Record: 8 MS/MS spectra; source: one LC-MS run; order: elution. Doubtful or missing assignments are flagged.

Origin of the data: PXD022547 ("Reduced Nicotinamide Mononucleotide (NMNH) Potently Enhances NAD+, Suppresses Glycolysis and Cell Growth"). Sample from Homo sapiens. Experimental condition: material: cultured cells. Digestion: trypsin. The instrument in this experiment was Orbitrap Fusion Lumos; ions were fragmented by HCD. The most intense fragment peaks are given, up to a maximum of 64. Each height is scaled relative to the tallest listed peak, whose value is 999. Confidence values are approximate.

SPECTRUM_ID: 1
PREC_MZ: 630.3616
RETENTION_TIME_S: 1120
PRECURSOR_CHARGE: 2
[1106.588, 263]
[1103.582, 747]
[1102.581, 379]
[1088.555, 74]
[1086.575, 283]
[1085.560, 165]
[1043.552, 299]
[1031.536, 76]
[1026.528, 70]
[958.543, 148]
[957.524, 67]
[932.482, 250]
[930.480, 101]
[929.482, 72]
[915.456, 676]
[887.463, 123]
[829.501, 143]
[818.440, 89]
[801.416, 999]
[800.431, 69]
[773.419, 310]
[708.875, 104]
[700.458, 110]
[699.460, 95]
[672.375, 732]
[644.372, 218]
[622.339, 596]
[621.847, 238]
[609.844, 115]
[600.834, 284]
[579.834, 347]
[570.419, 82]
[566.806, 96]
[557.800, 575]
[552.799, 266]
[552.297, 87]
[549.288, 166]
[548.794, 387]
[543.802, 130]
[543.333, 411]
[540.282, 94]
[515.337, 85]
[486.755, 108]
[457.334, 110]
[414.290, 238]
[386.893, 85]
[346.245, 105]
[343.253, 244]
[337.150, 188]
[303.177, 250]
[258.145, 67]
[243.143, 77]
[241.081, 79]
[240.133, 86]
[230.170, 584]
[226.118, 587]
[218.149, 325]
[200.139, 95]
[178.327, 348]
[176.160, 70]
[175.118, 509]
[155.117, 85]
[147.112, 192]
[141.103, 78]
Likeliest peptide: K(+229.16)VIEEEQR
Match confidence: likely
Fragment ions: 175.12 y1 | 230.17 intact tag | 303.18 y2 | 457.33 b2 | 570.42 b3 | 621.85 p-17^2 | 699.46 b4

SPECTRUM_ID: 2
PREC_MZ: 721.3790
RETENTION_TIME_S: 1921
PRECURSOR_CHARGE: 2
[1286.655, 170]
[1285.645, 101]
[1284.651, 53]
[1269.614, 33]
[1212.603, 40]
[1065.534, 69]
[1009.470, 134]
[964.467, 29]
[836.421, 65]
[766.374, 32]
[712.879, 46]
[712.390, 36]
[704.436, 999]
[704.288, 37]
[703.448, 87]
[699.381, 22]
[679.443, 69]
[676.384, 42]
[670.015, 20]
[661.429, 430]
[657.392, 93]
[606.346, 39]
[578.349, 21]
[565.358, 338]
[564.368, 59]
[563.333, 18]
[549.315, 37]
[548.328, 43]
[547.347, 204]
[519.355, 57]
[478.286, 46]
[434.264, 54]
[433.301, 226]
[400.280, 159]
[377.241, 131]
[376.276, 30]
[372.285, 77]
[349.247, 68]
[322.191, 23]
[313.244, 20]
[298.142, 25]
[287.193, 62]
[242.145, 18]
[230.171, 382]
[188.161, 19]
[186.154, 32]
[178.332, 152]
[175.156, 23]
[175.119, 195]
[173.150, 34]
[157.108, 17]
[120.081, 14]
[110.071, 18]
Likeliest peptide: (+229.16)-FTQC(+57.02)QN(+0.98)GK(+229.16)
Match confidence: confident
Calculated mass: 1440.7437 Da
Precursor error: -0.2 ppm
Cleavages seen: 7 of 7
Protein's organism: Homo sapiens
Fragment ions: 120.08 imm F | 230.17 intact tag | 349.25 a1 | 376.28 y1 | 377.24 b1 | 433.30 y2 | 478.29 b2 | 548.33 y3 | 578.35 a3 | 606.35 b3 | 676.38 y4 | 712.88 p-17^2 | 766.37 b4 | 836.42 y5 | 964.47 y6 | 1009.47 b6 | 1065.53 y7

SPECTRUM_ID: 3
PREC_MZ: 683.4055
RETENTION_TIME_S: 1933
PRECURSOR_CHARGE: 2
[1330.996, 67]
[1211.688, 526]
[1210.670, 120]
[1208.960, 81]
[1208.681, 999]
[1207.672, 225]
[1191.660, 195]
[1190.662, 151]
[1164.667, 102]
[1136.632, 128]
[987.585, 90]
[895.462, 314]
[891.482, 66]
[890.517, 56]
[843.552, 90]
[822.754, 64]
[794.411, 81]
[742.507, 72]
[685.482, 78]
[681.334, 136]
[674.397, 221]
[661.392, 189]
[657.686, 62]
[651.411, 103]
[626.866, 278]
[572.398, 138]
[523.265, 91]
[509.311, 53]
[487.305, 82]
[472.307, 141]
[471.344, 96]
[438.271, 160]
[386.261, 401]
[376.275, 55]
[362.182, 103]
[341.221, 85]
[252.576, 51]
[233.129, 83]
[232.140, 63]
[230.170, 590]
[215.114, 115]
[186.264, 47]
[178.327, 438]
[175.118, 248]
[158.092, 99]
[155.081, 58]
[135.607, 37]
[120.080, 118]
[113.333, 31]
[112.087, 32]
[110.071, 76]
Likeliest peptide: IK(+229.16)TLGTGSFGR
Match confidence: confident
Calculated mass: 1364.7979 Da
Precursor error: -1.1 ppm
Cleavages seen: 9 of 10
Protein's organism: Homo sapiens
Fragment ions: 112.09 imm R-17 | 120.08 imm F | 158.09 y1-17 | 175.12 y1 | 215.11 y2-17 | 230.17 intact tag | 232.14 y2 | 362.18 y3-17 | 471.34 b2 | 523.27 y5 | 572.40 b3 | 626.87 y10^2 | 674.40 p-18^2 | 681.33 y7 | 685.48 b4 | 742.51 b5 | 794.41 y8 | 843.55 b6 | 895.46 y9 | 987.59 b8

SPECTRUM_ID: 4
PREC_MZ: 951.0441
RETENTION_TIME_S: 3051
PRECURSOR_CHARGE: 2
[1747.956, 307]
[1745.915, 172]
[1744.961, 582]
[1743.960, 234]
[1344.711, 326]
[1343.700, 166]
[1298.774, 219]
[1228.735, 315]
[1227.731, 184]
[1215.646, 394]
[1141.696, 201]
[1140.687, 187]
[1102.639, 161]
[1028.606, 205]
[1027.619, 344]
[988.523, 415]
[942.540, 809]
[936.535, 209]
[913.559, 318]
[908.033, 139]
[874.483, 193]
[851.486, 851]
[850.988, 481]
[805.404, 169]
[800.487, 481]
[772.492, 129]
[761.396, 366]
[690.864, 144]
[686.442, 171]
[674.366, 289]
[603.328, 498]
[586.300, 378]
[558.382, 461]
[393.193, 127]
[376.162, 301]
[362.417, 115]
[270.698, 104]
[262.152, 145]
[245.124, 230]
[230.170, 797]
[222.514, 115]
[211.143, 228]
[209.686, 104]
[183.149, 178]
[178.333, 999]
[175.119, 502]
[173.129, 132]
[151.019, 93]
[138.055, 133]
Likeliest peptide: SLK(+229.16)QNINLSAPIMSR
Match confidence: confident
Calculated mass: 1900.0767 Da
Precursor error: -1.6 ppm
Cleavages seen: 12 of 14
Protein's organism: Homo sapiens
Fragment ions: 173.13 a2 | 175.12 y1 | 183.15 PI-28 internal | 211.14 PI internal | 230.17 intact tag | 245.12 y2-17 | 262.15 y2 | 376.16 y3-17 | 393.19 y3 | 558.38 b3 | 586.30 y5-17 | 603.33 y5 | 674.37 y6 | 686.44 b4 | 761.40 y7 | 772.49 a5 | 800.49 b5 | 850.99 y13^2 | 851.49 y13^2 13C | 874.48 y8 | 913.56 b6 | 942.54 p-17^2 | 988.52 y9 | 1027.62 b7 | 1140.69 b8 | 1141.70 b8 13C | 1215.65 y11 | 1227.73 b9 | 1298.77 b10 | 1343.70 y12

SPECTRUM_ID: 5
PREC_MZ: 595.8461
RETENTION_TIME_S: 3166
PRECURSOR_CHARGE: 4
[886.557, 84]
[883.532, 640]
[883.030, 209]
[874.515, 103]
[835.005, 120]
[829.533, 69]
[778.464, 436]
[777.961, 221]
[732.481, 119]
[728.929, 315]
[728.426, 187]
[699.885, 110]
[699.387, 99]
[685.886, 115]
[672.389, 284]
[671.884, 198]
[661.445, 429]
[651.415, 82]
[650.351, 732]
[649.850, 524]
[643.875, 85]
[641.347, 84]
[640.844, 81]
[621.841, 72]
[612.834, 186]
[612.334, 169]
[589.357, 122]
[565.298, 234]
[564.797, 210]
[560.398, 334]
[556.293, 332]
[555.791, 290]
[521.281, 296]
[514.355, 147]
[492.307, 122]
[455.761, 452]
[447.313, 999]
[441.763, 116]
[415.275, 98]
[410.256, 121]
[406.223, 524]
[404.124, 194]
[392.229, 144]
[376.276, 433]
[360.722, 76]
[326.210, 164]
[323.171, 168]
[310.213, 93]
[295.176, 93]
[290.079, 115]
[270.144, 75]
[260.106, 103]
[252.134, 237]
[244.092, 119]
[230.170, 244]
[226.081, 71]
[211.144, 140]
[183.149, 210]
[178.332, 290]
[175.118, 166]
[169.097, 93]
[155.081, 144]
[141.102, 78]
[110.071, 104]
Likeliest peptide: (+229.16)-KGVHC(+57.02)VMSLGVPGPATLAK(+229.16)
Match confidence: likely
Not ruled out: K(+229.16)GVHC(+57.02)VMSLGVPGPATLAK(+229.16) (unlikely)
These differ only in where the modification sits.
Protein's organism: Homo sapiens
Fragment ions under the best match: 110.07 imm H | 141.10 PA-28 internal | 155.08 PG internal | 169.10 PA internal | 230.17 intact tag | 252.13 PGP internal | 260.11 C(+57.02)V internal | 270.14 PAT internal | 323.17 PGPA internal | 326.21 b4^2 | 376.28 y1 | 406.22 b5^2 | 415.28 y6^2 | 447.31 y2 | 455.76 b6^2 | 492.31 y8^2 | 514.36 b3 | 521.28 b7^2 | 555.79 b8-18^2 | 556.29 b8-18^2 13C | 560.40 y3 | 564.80 b8^2 | 565.30 b8^2 13C | 612.33 b9-18^2 | 612.83 b9-18^2 13C | 640.84 b10-18^2 | 641.35 b10-18^2 13C | 649.85 b10^2 | 650.35 b10^2 13C | 651.42 b4 | 661.45 y4 | 699.39 b11^2 | 699.89 b11^2 13C | 732.48 y5 | 829.53 y6 | 886.56 y7

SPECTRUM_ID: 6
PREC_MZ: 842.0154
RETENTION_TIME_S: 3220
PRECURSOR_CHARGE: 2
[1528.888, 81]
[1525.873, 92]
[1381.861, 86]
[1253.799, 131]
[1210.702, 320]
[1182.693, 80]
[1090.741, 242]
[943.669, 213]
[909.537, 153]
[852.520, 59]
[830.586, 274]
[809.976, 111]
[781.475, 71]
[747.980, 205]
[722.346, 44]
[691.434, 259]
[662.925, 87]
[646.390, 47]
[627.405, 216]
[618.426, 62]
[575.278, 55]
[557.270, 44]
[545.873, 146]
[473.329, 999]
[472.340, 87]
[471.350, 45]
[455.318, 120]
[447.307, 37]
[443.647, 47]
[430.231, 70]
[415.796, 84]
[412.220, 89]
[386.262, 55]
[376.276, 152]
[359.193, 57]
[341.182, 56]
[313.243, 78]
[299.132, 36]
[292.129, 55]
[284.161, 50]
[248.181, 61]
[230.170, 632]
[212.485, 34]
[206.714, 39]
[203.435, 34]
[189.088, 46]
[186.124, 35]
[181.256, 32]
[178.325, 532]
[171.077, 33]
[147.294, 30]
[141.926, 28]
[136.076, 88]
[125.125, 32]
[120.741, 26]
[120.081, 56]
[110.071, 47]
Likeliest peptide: STIGAYFLK(+229.16)PK(+229.16)
Match confidence: confident
Calculated mass: 1682.0173 Da
Precursor error: -0.6 ppm
Cleavages seen: 9 of 10
Protein's organism: Homo sapiens
Fragment ions: 120.08 imm F | 136.08 imm Y | 171.08 b2-18 | 189.09 b2 | 230.17 intact tag | 284.16 b3-18 | 292.13 GAY internal | 341.18 b4-18 | 359.19 b4 | 376.28 y1 | 412.22 b5-18 | 430.23 b5 | 455.32 y2-18 | 471.35 LK(+229.16) internal | 473.33 y2 | 545.87 y5^2 | 575.28 b6-18 | 627.41 y6^2 | 662.93 y7^2 | 691.43 y8^2 | 722.35 b7-18 | 747.98 y9^2 | 830.59 y3 | 943.67 y4 | 1090.74 y5 | 1210.70 b9 | 1253.80 y6 | 1381.86 y8

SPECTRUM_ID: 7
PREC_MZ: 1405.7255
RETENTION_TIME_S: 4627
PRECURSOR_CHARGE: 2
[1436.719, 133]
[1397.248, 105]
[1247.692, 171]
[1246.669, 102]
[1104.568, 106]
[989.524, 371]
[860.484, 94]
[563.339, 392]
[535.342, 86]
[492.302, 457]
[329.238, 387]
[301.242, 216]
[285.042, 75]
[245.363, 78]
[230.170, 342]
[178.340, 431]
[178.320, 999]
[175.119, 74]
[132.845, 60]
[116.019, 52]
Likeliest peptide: (+229.16)-VYAPASTLVDQPYAN(+0.98)EGTVVVTER with an M+1 precursor
Match confidence: probable
Calculated mass: 2808.4384 Da
Cleavages seen: 6 of 23
Protein's organism: Homo sapiens
Fragment ions: 175.12 y1 | 230.17 intact tag | 301.24 a1 | 329.24 b1 | 492.30 b2 | 535.34 a3 | 563.34 b3 | 860.48 y8 | 989.52 y9

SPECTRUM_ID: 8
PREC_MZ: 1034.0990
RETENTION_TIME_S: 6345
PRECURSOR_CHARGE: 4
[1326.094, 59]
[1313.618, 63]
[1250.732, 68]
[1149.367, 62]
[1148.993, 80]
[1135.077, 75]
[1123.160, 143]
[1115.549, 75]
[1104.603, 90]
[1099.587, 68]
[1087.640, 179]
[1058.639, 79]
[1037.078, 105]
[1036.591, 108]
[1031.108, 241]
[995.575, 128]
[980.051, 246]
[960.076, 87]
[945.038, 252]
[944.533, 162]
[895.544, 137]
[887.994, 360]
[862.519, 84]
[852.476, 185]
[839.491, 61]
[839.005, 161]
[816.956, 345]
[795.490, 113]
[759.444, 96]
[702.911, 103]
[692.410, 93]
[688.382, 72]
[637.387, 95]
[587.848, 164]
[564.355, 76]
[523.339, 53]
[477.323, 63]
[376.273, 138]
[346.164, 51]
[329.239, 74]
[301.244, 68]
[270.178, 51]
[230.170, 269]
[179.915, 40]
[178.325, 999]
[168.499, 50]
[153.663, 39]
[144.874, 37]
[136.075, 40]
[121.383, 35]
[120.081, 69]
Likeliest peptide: (+229.16)-VFPDK(+229.16)EVMLDAALALAAEISSK(+229.16)SPVAVQSTK(+229.16) with an M+1 precursor
Match confidence: confident
Calculated mass: 4131.3676 Da
Cleavages seen: 23 of 30
Protein's organism: Homo sapiens
Fragment ions: 120.08 imm F | 230.17 intact tag | 301.24 a1 | 329.24 b1 | 376.27 y1 | 477.32 y2 | 564.36 y3 | 587.85 b6^2 | 637.39 b7^2 | 688.38 b4 | 692.41 y4 | 702.91 b8^2 | 759.44 b9^2 | 795.49 y11^2 | 816.96 b10^2 | 839.01 y12^2 | 852.48 b11^2 | 862.52 y6 | 887.99 b12^2 | 895.54 y13^2 | 944.53 b13^2 | 945.04 b13^2 13C | 960.08 y14^2 | 980.05 b14^2 | 995.58 y15^2 | 1031.11 y16^2 | 1036.59 b15^2 | 1058.64 y8 | 1087.64 y17^2 | 1123.16 y18^2 | 1148.99 y27^3 | 1250.73 y21^2